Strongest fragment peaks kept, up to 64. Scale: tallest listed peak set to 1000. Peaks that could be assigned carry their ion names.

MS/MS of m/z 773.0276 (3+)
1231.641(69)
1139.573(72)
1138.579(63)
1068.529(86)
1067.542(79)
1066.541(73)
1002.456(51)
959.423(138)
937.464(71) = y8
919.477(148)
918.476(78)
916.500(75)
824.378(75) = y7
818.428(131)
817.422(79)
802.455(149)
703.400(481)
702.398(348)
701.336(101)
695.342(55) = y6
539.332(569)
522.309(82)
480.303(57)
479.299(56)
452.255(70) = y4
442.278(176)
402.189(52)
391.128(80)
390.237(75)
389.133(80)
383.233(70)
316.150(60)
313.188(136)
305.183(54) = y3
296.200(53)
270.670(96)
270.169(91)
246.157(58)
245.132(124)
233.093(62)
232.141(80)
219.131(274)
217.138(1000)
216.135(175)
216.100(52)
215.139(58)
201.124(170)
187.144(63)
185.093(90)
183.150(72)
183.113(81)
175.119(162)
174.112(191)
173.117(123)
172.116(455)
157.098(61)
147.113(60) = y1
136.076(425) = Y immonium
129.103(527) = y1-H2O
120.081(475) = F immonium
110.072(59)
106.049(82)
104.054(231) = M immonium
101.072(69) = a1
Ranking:
1. QGSQGIYSAASQAMLENEFGTK - very likely, 90%
Mods: none
Chemical formula: C98H153N27O36S
Monoisotopic mass: 2316.0692 Da
Intensity explained: 22%
Bonds covered: 6 of 21
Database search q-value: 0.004
Source protein: RNA binding protein (NCU02765, Q7SE29)
Protein's organism: Neurospora crassa

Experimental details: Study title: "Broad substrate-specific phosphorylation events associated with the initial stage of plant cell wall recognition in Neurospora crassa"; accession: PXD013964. The sample was sourced from Neurospora crassa. The protease used was trypsin. The instrument used was Q Exactive.